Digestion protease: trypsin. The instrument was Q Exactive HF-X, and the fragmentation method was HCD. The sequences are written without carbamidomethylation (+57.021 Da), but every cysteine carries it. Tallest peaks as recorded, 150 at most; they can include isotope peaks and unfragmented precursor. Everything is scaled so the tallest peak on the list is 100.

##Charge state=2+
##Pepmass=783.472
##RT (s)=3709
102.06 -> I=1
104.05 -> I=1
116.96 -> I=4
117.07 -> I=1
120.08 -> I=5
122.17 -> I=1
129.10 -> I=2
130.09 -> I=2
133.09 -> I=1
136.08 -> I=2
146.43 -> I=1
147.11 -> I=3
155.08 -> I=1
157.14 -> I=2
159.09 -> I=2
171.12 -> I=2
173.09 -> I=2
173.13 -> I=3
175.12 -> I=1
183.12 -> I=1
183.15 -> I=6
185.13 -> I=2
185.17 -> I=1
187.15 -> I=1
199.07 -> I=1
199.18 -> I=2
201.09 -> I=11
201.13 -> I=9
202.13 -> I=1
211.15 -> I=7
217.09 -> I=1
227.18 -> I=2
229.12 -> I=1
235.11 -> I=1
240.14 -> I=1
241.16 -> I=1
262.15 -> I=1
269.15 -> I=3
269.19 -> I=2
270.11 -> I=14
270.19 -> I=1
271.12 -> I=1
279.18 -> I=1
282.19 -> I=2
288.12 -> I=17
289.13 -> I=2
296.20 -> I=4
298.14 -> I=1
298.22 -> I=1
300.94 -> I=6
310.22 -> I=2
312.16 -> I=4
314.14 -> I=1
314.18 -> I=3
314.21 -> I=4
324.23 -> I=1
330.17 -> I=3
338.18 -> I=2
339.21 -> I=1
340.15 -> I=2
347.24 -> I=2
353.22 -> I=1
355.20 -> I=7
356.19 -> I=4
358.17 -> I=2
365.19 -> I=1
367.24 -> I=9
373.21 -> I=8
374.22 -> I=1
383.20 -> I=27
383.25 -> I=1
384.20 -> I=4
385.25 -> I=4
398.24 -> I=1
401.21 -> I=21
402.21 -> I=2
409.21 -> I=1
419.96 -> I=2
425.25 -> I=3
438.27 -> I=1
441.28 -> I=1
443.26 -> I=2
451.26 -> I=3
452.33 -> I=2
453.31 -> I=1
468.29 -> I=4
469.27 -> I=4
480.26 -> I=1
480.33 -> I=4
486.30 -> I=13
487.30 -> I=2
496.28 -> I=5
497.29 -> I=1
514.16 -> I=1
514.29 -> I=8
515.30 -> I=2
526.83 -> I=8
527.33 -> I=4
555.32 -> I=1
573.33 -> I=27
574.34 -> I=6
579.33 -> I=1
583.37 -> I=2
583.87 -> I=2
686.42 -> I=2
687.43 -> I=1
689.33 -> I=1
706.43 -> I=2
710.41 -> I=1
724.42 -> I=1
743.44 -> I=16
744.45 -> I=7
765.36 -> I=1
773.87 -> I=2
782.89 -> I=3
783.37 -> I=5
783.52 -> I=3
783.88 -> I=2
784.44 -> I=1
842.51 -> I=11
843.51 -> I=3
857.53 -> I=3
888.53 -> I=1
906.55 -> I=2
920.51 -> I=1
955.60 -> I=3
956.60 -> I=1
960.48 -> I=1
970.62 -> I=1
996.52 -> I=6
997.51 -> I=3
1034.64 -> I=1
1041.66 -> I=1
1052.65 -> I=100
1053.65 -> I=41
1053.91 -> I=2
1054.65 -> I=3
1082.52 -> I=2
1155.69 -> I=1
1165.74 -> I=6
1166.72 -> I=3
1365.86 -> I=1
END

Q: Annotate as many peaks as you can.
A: 147.11 -> y1, 347.24 -> y3, 573.33 -> y5, 686.42 -> y6, 743.44 -> y7, 842.51 -> y8, 955.60 -> y9, 1052.65 -> y10, 526.83 -> y10^2+, 1165.74 -> y11, 583.37 -> y11^2+, 1365.86 -> y13, 201.09 -> b2, 288.12 -> b3, 401.21 -> b4, 514.29 -> b5, 129.10 -> y1-H2O, 130.09 -> y1-NH3, 555.32 -> y5-H2O, 1034.64 -> y10-H2O, 270.11 -> b3-H2O, 383.20 -> b4-H2O, 496.28 -> b5-H2O, 706.43 -> b7-H2O, 173.09 -> a2, 373.21 -> a4, 486.30 -> a5, 171.12 -> int(GL), 173.13 -> int(SL-CO), 183.12 -> int(SL-H2O), 183.15 -> int(LP-CO), 199.07 -> int(ES-H2O), 199.18 -> int(LL-CO), 201.13 -> int(SL), 211.15 -> int(LP), 217.09 -> int(ES), 227.18 -> int(LL), 270.19 -> int(IVG), 296.20 -> int(SLL-H2O), 310.22 -> int(PIV), 312.16 -> int(ESL-H2O), 314.14 -> int(PES), 314.21 -> int(SLL), 324.23 -> int(LLP), 330.17 -> int(ESL), 367.24 -> int(PIVG), 443.26 -> int(ESLL), 480.33 -> int(PIVGL), 102.06 -> immonium E, 202.13 -> int(SL) isotope, 271.12 -> b3-H2O isotope, 289.13 -> b3 isotope, 374.22 -> a4 isotope, 384.20 -> b4-H2O isotope, 402.21 -> b4 isotope, 487.30 -> a5 isotope, 497.29 -> b5-H2O isotope, 515.30 -> b5 isotope, 527.33 -> y10^2+ isotope, 574.34 -> y5 isotope, 583.87 -> y11^2+ isotope, 843.51 -> y8 isotope, 956.60 -> y9 isotope, 1053.65 -> y10 isotope, 1054.65 -> y10 2nd isotope

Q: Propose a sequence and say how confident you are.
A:
- AESLLPIVGLPESIK (confident)
Looks chimeric with: GNLGANAILGVSIAAAR (2+), giving 175.12 -> y1, 687.43 -> y7, 744.45 -> y8, 857.53 -> y9, 970.62 -> y10, 1041.66 -> y11